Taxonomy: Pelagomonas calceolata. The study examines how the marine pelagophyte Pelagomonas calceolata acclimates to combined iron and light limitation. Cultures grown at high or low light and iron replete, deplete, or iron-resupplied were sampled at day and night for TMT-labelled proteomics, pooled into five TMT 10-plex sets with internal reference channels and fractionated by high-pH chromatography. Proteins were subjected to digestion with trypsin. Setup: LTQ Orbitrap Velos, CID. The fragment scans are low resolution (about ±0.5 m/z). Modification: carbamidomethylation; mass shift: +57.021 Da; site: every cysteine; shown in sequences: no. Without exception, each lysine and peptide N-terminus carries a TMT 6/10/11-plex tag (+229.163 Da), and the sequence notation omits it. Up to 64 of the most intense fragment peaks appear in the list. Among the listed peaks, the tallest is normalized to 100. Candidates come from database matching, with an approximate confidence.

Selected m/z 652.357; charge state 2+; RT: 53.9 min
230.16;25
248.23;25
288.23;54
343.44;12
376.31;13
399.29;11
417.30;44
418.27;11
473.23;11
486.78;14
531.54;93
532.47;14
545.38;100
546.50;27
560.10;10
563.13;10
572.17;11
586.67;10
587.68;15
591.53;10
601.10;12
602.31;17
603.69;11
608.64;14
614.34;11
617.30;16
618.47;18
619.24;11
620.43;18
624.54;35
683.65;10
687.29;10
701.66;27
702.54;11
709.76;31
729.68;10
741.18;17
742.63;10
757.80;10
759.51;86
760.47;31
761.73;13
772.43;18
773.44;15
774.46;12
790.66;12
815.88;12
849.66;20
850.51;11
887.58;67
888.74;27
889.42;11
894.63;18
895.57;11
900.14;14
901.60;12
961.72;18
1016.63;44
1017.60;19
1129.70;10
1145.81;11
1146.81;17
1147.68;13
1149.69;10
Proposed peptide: LSDGVADELR
Chance of being right: 0.99
Alternative assignments: nothing close
Matched intensity: 42%
Fragment annotation:
y2+: 288.23
y3-H2O+: 399.29
y3+: 417.30
y3+ isotope: 418.27
b3+: 545.38
b3+ isotope: 546.50
b4+: 602.31
y7+: 759.51
y7+ isotope: 760.47
b6+: 772.43
b7+: 887.58
b7+ isotope: 888.74
b8+: 1016.63
b8+ isotope: 1017.60
b9+: 1129.70